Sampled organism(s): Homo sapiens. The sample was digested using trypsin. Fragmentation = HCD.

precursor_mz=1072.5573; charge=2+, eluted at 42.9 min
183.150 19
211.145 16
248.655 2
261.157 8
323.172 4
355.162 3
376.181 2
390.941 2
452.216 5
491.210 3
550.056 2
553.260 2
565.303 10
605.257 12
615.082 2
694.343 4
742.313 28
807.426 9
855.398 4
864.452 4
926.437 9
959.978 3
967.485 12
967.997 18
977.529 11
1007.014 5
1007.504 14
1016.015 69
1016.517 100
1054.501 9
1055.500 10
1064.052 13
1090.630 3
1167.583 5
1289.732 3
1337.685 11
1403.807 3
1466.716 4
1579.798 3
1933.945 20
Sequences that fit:
1. IPPQELEGLIQAIHNDDNK: 0.99
Modifications: none
Mass error: +4.2 ppm
Matched intensity: 92%
Bonds covered: 15 of 18
Protein's organism: Homo sapiens
Observed mass: 2143.100 Da
Order not shown by the fragments: P3-E5, N18-K19
Peak assignments:
183.150 19 a2
211.145 16 b2
248.655 2 ?
261.157 8 y2
323.172 4 internal PPQ
355.162 3 internal PQE
376.181 2 y3
390.941 2 ?
452.216 5 internal PPQE
491.210 3 y4
550.056 2 ?
553.260 2 ?
565.303 10 b5
605.257 12 y5
615.082 2 ?
694.343 4 internal PPQELE
742.313 28 y6
807.426 9 b7
855.398 4 y7
864.452 4 b8
926.437 9 y8
959.978 3 ?
967.485 12 y17++
967.997 18 ?
977.529 11 b9
1007.014 5 y18-H2O++
1007.504 14 y18-NH3++
1016.015 69 y18++
1016.517 100 y18++ 13C
1054.501 9 y9
1055.500 10 y9 13C
1064.052 13 p-NH3++
1090.630 3 b10
1167.583 5 y10
1289.732 3 b12
1337.685 11 y12
1403.807 3 ?
1466.716 4 y13
1579.798 3 y14
1933.945 20 y17